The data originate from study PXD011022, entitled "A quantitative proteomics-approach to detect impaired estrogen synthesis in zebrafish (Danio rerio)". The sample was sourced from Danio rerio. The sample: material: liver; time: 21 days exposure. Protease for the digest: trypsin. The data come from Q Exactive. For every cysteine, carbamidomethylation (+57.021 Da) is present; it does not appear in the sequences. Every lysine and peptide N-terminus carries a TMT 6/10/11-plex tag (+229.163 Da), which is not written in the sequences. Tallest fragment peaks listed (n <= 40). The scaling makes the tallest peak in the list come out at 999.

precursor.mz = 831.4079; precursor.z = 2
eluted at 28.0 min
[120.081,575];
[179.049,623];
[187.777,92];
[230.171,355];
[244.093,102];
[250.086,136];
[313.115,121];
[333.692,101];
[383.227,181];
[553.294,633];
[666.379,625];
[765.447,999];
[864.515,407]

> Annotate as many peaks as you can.
y1 179.049; y2 250.086; b3 553.294; b4 666.379; b5 765.447; b6 864.515; internal NE 244.093; immonium F 120.081; whole tag 230.171

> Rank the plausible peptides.
#1 HGEIVVNESFAAC 0.99

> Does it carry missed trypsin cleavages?
No, none.

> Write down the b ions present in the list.
b3, b4, b5 and b6.

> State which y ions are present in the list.
y1 and y2.